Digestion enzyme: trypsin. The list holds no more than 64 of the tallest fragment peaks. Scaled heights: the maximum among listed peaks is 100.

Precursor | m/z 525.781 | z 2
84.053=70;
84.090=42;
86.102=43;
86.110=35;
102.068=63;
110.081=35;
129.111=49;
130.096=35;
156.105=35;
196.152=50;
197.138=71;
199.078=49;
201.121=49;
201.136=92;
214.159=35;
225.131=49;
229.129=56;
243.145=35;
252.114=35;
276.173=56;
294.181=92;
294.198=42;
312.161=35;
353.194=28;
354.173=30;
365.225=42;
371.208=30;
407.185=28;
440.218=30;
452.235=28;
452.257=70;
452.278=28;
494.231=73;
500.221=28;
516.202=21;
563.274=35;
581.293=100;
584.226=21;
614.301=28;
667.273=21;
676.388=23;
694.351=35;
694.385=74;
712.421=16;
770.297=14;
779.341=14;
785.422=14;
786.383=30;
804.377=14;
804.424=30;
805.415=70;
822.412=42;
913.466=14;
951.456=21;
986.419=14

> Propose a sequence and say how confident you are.
VEQLESAFK [high, 99%]

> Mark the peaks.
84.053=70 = n/a;
84.090=42 = n/a;
86.102=43 = n/a;
86.110=35 = n/a;
102.068=63 = n/a;
110.081=35 = n/a;
129.111=49 = n/a;
130.096=35 = n/a;
156.105=35 = n/a;
196.152=50 = n/a;
197.138=71 = n/a;
199.078=49 = n/a;
201.121=49 = a2;
201.136=92 = n/a;
214.159=35 = n/a;
225.131=49 = n/a;
229.129=56 = n/a;
243.145=35 = n/a;
252.114=35 = n/a;
276.173=56 = y2-H2O;
294.181=92 = y2;
294.198=42 = n/a;
312.161=35 = n/a;
353.194=28 = n/a;
354.173=30 = n/a;
365.225=42 = y3;
371.208=30 = n/a;
407.185=28 = n/a;
440.218=30 = n/a;
452.235=28 = n/a;
452.257=70 = y4;
452.278=28 = n/a;
494.231=73 = n/a;
500.221=28 = n/a;
516.202=21 = n/a;
563.274=35 = y5-H2O;
581.293=100 = y5;
584.226=21 = n/a;
614.301=28 = n/a;
667.273=21 = n/a;
676.388=23 = y6-H2O;
694.351=35 = n/a;
694.385=74 = y6;
712.421=16 = n/a;
770.297=14 = n/a;
779.341=14 = n/a;
785.422=14 = n/a;
786.383=30 = n/a;
804.377=14 = n/a;
804.424=30 = y7-H2O;
805.415=70 = y7-NH3;
822.412=42 = n/a;
913.466=14 = n/a;
951.456=21 = n/a;
986.419=14 = n/a

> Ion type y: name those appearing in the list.
y2, y3, y4, y5 and y6.

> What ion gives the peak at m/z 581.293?
Identity of m/z 581.293: y5 - the last 5 residues (ESAFK), charge 1+.

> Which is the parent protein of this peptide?
Cobalt-zinc-cadmium resistance protein (NCTC13094_00981, A0A377RRZ7, Helicobacter pylori), residues 160 to 168; the same sequence is also encoded elsewhere (other genes: 9).

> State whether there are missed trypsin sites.
Missed sites: 0.